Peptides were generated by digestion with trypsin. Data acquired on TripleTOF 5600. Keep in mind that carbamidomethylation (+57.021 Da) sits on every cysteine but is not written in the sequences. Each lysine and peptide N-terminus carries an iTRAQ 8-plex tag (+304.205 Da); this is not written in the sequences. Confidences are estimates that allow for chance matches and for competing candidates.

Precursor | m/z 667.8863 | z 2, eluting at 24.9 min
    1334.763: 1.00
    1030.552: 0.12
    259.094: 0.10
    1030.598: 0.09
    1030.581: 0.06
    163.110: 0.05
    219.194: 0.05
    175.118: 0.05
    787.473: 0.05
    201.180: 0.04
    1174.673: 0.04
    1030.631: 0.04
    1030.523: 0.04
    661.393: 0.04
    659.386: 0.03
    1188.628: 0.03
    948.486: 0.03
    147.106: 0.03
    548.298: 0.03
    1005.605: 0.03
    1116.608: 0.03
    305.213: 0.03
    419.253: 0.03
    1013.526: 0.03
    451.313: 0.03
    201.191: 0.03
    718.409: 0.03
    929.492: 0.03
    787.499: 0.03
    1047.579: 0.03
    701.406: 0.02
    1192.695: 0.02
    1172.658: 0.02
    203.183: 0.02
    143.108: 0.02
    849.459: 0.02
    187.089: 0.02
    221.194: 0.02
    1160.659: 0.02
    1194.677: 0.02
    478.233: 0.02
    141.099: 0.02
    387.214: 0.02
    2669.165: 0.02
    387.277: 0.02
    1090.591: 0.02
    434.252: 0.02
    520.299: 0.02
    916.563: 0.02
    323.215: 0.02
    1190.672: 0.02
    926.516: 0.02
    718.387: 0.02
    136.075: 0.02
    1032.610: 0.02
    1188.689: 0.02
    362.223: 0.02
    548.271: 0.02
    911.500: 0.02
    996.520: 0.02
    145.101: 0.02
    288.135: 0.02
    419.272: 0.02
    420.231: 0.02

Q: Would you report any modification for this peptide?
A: No reportable modification.

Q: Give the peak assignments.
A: 1030.552 b7-NH3; 175.118 y1; 787.473 y7; 661.393 b3; 659.386 precursor-NH3^2+; 548.298 b2; 305.213 cleaved tag; 419.253 b1; 718.409 b4; 1047.579 b7; 849.459 b5; 1160.659 b8; 387.277 y3; 520.299 a2

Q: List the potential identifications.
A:
* NEIGMVVIR (confidence 99%)